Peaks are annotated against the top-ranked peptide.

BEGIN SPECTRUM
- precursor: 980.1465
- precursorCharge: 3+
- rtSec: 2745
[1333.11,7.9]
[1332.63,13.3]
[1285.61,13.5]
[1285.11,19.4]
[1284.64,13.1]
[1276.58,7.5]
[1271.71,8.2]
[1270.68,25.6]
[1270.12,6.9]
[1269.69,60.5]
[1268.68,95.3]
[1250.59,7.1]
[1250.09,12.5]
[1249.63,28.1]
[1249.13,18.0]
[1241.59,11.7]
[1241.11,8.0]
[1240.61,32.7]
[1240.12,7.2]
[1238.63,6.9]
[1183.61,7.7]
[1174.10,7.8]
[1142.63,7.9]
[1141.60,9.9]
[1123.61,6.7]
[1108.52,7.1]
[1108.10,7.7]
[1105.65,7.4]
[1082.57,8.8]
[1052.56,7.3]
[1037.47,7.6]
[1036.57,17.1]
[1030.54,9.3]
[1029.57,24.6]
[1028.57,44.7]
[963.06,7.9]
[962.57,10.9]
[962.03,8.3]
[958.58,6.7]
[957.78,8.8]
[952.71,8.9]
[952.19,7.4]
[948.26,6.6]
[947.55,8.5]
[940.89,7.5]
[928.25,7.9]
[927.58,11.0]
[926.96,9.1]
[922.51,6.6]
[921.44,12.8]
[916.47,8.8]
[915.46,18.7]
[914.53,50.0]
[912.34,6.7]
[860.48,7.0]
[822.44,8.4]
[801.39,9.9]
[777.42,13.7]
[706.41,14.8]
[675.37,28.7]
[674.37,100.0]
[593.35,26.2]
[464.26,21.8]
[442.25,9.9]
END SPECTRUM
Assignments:
442.25 b5
464.26 y4
593.35 y5
706.41 y6
777.42 y7
921.44 y9
922.51 y9+i
952.19 b19^2
1036.57 y10
1037.47 y10+i
1052.56 b11
1105.65 b12-H2O
1108.10 b23-H2O^2
1123.61 b12
1183.61 y11
1240.12 y24-H2O^2
1240.61 y12
1249.13 y24^2
1284.64 y25^2
Candidate: SVAIAPAELEAAFEEGLGFDGSAIEGMTR
Probability: 90%
Alternatives: none close
Modified residues: none
Theoretical neutral mass: 2937.4066 Da
Precursor mass error: +3.8 ppm
Bond coverage: 12 of 28
Protein's organism: Bifidobacterium longum
Measured neutral mass: 2937.418 Da

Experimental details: The study covers Bifidobacterium longum subsp. infantis and Bifidobacterium longum subsp. infantis ATCC 15697 = JCM 1222 = DSM 20088. Experimental condition: strain: ATCC 15697 (UMA 272); material: cells; medium: modified MRS with L-cysteine 0.03% only; time: mid-exponential phase. The peptides come from proteins digested with trypsin. Run on Orbitrap Fusion. MS2 resolution: low (0.5 m/z tolerance).